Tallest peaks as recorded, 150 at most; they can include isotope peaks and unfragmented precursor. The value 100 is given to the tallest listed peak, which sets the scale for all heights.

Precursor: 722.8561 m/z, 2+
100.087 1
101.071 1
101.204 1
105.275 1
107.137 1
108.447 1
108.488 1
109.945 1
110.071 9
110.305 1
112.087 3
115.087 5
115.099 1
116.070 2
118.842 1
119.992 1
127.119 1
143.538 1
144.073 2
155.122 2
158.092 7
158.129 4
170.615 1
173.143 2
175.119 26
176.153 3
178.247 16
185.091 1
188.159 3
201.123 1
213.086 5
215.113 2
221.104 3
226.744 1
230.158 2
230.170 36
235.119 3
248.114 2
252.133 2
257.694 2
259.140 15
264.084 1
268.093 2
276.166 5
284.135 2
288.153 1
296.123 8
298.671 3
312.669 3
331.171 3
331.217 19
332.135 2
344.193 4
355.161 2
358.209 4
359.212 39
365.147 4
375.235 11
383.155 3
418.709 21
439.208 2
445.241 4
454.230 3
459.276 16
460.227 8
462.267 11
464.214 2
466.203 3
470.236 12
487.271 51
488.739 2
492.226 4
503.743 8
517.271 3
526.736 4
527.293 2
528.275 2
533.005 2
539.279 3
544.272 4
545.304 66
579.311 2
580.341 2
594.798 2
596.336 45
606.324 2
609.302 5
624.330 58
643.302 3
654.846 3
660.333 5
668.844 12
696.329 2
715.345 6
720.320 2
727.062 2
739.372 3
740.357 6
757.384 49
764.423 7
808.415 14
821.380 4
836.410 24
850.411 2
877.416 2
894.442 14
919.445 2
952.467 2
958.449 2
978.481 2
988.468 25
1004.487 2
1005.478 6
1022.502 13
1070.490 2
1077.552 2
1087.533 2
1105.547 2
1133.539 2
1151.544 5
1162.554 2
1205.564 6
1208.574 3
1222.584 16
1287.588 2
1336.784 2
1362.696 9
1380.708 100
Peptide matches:
1. (+229.16)-EQHPDM(+15.99)SVTR	99%
Modified residues: a TMT 6/10/11-plex tag on the N-terminus and oxidation on M6 | Formula: C56[13C]4H98N17[15N]O21S | Bonds covered: 8 of 9 | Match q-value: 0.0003 | Taxon: Homo sapiens | Precursor neutral mass: 1443.698 Da | Stretches of unproven order: P4-D5
Ions assigned: Q immonium (101.071) | H immonium (110.071) | R-NH3 immonium (112.087) | tag reporter (127.119) | y1-NH3 (158.092) | y1 (175.119) | int(PD-CO) (185.091) | int(VT) (201.123) | int(PD) (213.086) | tag ion (230.170) | int(HP) (235.119) | y2-NH3 (259.140) | y2 (276.166) | int(SVT) (288.153) | a1 (331.217) | y3-NH3 (358.209) | b1 (359.212) | y3 (375.235) | b5++ (418.709) | y4-NH3 (445.241) | a2 (459.276) | y4 (462.267) | b2 (487.271) | b6++ (492.226) | b7-H2O++ (526.736) | y5-CH4SO (545.304) | a3 (596.336) | b3-H2O (606.324) | y5 (609.302) | b3 (624.330) | y6-CH4SO (660.333) | y7-CH4SO (757.384) | a5 (808.415) | y7 (821.380) | b5 (836.410) | y8-CH4SO (894.442) | b6-CH4SO (919.445) | y8 (958.449) | y9-CH4SO (1022.502) | b8-CH4SO (1105.547) | b8-H2O (1151.544)

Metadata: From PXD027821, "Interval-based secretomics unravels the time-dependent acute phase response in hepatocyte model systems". The sample comes from Homo sapiens. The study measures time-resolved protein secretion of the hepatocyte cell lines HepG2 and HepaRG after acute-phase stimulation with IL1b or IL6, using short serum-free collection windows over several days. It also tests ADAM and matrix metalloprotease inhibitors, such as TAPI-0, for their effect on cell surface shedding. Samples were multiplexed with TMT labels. The sample: material: secretome (cell culture supernatant). Digested with trypsin. The peptides were measured on Q Exactive.